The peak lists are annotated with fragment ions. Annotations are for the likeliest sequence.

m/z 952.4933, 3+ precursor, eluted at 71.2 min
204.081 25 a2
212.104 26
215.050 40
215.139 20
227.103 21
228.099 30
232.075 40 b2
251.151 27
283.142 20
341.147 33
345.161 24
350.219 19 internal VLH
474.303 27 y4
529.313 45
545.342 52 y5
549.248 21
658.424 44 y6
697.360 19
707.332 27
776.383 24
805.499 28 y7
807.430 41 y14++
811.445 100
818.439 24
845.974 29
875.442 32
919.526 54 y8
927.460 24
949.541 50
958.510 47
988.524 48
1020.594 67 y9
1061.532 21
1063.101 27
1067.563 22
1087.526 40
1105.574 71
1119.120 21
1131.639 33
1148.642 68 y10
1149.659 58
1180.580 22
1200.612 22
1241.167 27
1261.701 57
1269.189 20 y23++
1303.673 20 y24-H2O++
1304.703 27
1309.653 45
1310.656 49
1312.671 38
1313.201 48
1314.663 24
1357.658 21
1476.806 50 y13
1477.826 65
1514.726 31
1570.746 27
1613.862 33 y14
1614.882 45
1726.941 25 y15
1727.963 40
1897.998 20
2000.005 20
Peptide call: AC[Carbamidomethyl]SGNNQNLAVLHNTLQTNFLASIVR [90%]
Modifications: carbamidomethylation on C2
Molecular formula: C121H199N39O39S
Calculated mass: 2854.4508 Da
Mass error: +2.5 ppm
Precursor neutral mass: 2854.458 Da
Residues the ladder does not order: A1-C2, G4-V11, N14-L16, S23-R26

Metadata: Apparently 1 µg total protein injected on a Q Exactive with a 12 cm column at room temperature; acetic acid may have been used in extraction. Protein cleavage by trypsin. How were the ions fragmented? By HCD.